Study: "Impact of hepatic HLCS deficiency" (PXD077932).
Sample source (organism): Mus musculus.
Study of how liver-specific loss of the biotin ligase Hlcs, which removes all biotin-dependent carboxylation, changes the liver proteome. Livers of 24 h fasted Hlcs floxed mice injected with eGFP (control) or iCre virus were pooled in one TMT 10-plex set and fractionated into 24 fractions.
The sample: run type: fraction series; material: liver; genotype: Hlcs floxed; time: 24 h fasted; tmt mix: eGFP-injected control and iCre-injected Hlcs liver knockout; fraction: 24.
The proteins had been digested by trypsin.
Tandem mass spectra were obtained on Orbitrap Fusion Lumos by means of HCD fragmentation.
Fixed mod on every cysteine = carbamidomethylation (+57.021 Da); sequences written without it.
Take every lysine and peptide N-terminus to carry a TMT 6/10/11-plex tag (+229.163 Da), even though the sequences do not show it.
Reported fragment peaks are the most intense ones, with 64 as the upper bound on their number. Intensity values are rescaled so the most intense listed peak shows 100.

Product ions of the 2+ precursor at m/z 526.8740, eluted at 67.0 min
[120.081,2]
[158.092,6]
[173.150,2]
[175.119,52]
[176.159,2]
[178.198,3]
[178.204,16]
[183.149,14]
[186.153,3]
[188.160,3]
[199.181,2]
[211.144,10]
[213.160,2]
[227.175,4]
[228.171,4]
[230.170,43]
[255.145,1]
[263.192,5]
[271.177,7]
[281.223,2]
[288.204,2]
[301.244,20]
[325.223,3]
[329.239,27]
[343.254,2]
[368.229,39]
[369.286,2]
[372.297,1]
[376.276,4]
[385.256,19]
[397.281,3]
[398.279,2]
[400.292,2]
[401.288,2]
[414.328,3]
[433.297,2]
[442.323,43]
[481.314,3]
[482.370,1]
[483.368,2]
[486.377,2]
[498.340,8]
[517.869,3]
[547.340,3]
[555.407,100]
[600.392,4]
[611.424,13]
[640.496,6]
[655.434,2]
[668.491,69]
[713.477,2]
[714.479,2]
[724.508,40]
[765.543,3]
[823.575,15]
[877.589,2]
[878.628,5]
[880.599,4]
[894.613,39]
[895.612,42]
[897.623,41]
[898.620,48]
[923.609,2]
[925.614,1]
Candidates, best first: {"VILLPLR": "55%", "VILLLPR": "10%", "VLLLLPR": "10%"}
Neutral mass: 1051.733 Da
Peak assignments, assuming the first: 158.092 (y1-NH3), 175.119 (y1), 183.149 (internal LP-CO), 199.181 (internal IL-CO), 211.144 (internal LP), 227.175 (internal IL), 230.170 (tag ion), 271.177 (y2-NH3), 288.204 (y2), 301.244 (a1), 329.239 (b1), 368.229 (y3-NH3), 385.256 (y3), 414.328 (a2), 442.323 (b2), 481.314 (y4-NH3), 498.340 (y4), 517.869 (precursor-H2O++), 555.407 (b3), 611.424 (y5), 640.496 (a4), 668.491 (b4), 724.508 (y6), 765.543 (b5), 878.628 (b6)